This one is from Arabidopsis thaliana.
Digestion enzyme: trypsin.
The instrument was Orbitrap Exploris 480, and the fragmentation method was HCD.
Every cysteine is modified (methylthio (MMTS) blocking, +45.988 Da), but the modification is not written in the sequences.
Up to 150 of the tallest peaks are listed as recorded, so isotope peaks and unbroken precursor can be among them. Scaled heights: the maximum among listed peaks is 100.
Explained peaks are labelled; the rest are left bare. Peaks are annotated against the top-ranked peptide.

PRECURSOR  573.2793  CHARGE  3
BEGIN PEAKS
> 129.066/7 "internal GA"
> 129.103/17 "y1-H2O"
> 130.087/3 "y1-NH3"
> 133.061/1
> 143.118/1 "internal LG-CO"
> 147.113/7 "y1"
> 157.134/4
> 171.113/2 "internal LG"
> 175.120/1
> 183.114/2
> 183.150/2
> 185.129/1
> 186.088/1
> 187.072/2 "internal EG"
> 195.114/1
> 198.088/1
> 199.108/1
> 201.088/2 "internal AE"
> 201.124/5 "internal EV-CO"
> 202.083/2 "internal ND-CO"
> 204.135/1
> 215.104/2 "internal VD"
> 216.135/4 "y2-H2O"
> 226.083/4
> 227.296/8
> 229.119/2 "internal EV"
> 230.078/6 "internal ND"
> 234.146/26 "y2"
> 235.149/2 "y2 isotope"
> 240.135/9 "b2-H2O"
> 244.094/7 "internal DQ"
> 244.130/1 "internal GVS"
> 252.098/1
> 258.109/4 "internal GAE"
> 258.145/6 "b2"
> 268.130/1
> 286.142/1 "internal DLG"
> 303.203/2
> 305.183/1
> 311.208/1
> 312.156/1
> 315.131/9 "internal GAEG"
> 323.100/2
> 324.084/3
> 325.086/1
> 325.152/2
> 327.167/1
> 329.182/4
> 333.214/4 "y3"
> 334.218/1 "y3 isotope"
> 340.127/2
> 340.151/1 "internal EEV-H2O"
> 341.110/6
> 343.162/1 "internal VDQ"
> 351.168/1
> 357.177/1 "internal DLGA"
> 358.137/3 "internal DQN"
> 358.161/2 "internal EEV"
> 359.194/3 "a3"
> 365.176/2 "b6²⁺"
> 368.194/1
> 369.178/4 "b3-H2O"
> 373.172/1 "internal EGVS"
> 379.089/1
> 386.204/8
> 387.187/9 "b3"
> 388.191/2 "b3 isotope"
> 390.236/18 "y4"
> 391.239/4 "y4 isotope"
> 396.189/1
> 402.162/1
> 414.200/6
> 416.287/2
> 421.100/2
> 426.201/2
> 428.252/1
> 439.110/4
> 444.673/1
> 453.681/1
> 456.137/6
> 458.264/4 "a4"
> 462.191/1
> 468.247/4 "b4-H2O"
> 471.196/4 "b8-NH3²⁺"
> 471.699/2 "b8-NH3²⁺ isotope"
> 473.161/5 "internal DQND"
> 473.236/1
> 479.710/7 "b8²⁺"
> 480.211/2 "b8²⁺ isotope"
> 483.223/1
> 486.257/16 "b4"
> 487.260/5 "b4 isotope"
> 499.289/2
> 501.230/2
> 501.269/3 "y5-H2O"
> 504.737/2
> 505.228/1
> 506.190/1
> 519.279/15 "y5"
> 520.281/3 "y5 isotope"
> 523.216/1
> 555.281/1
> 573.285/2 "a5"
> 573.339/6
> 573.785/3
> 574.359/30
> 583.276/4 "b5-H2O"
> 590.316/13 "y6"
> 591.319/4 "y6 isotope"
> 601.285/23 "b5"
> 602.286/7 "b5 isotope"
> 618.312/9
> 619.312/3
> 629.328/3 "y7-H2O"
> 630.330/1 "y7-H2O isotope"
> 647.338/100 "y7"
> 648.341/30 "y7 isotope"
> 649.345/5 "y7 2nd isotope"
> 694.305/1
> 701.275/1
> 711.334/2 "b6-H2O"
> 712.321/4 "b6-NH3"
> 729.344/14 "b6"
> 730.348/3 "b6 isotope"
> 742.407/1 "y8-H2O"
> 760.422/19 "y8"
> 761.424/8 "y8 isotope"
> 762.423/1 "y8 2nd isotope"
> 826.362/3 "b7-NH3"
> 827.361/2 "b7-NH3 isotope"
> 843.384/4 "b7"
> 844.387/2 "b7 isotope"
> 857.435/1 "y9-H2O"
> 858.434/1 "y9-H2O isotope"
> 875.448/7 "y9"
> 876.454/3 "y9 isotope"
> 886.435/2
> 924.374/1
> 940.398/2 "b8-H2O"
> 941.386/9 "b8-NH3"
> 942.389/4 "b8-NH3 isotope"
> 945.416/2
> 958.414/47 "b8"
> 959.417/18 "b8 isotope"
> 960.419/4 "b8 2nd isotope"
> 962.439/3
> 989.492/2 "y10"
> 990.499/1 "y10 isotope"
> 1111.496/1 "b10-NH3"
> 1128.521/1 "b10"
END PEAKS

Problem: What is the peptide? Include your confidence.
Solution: KEEVDQNDLGAEGVSK (0.99)

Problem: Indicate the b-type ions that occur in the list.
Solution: b2, b3, b4, b5, b6, b7, b8 and b10.

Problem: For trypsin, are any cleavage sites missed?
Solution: The sequence shows 1: after K1.